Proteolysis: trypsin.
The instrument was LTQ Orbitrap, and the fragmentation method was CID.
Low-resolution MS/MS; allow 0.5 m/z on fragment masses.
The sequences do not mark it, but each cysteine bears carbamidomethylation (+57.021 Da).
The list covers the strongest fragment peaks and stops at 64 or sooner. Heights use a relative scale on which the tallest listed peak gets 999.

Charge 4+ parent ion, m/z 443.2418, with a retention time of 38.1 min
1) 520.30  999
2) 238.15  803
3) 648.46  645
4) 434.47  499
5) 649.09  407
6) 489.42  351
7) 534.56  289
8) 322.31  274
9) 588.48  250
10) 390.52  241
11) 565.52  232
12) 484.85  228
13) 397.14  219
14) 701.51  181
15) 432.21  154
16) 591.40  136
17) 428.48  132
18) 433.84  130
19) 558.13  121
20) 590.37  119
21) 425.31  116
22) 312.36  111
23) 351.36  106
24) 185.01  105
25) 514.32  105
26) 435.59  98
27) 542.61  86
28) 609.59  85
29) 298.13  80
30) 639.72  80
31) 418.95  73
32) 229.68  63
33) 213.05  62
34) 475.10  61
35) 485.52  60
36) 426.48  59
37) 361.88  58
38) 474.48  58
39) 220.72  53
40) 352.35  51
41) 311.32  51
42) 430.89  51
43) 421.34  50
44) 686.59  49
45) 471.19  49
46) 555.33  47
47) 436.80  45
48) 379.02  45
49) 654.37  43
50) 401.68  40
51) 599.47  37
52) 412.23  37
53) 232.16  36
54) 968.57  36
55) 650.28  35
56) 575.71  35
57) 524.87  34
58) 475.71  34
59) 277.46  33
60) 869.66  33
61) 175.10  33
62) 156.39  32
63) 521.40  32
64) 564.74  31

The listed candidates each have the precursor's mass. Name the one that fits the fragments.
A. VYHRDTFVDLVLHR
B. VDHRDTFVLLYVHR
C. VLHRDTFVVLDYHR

(C)

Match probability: 0.99
Explained peaks: 175.10 = y1+; 213.05 = b2+; 238.15 = y3++; 311.32 = b5++; 312.36 = y2+; 322.31 = a3+; 475.10 = y3+; 484.85 = b8++; 489.42 = b4-NH3+; 520.30 = y12+++; 524.87 = y8++; 534.56 = b9++; 590.37 = y4+; 648.46 = b11++; 869.66 = b7+; 968.57 = b8+